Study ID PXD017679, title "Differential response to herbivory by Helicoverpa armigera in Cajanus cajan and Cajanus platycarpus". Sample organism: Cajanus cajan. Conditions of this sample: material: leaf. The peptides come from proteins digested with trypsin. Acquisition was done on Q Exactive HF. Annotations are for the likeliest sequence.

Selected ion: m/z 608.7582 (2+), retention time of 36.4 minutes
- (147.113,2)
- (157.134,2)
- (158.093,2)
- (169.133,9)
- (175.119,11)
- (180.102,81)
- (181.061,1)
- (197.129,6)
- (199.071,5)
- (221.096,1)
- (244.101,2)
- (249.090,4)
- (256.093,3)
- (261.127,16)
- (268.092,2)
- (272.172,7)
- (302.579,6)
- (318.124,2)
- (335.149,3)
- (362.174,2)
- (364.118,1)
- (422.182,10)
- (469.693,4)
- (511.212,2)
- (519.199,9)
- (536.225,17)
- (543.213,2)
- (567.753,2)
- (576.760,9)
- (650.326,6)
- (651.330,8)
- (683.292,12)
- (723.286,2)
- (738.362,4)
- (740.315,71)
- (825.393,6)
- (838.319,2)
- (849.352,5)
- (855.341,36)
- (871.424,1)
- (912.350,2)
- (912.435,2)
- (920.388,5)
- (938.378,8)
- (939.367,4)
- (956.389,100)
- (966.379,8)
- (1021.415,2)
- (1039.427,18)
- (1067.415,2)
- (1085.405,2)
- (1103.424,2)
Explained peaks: 175.119 y1, 335.149 y2, 422.182 y3, 536.225 y4, 683.292 y5, 740.315 y6, 855.341 y7, 956.389 y8, 1103.424 y9, 261.127 b2, 362.174 b3, 158.093 y1-NH3, 318.124 y2-NH3, 519.199 y4-NH3, 723.286 y6-NH3, 838.319 y7-NH3, 938.378 y8-H2O, 939.367 y8-NH3, 469.693 y8-H2O²⁺, 1039.427 y9-CH4SO, 1085.405 y9-H2O, 543.213 y9-H2O²⁺, 197.129 b2-CH4SO, 576.760 parent-CH4SO²⁺, 221.096 int M[+15.9949]T-CO, 249.090 int M[+15.9949]T, 364.118 int M[+15.9949]TD
Potential peptides:
1. IM[+15.9949]TDGFNSC[+57.0215]R, probability 99%
Mods: oxidation on M2 and carbamidomethylation on C9; Monoisotopic mass: 1215.5012 Da; Error: +0.5 ppm; Matched intensity: 67%; Cleavages seen: 9 of 9; Protein match: Alanine aminotransferase 2 (KK1_012566, A0A151TGW4); Precursor neutral mass: 1215.502 Da; Residues the ladder does not order: none